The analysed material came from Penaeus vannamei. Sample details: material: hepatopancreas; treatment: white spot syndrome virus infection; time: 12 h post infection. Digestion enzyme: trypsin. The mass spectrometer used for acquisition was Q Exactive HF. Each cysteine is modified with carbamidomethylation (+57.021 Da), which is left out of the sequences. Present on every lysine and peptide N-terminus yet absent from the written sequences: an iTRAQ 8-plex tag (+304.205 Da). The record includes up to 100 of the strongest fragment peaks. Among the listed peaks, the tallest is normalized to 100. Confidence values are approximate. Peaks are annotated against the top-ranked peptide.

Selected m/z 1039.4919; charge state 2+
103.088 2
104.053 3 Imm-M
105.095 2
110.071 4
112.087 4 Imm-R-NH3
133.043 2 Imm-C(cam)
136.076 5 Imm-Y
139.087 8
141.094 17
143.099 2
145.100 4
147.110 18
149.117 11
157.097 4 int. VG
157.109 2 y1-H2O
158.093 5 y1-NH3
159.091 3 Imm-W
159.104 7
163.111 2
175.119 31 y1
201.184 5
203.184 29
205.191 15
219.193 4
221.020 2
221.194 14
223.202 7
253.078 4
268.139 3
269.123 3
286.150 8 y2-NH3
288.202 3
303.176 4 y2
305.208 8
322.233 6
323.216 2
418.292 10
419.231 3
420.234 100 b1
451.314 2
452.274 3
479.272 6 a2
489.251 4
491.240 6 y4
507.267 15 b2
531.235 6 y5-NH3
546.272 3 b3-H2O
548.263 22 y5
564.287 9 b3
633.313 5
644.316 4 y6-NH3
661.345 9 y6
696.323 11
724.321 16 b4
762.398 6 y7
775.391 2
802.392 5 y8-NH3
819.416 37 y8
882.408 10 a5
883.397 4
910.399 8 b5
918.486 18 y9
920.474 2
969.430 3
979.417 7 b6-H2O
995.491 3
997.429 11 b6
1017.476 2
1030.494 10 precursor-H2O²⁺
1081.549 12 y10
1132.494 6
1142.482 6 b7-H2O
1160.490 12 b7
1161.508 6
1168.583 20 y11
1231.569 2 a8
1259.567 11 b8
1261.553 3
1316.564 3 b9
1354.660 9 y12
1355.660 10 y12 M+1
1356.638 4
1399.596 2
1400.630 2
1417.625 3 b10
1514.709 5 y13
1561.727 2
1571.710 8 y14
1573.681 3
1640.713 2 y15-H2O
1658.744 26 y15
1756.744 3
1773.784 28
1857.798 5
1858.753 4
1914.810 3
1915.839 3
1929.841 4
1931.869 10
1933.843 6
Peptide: DSGCWSYVGTIGGMQR
Match confidence: 99%
Mods: only the fixed ones
Elemental formula: C81[13C]7H136N25[15N]O28S2
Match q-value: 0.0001
Observed mass: 2076.969 Da
Specificity: one end was not made by the enzyme
Residues whose order the peaks leave open: G13-M14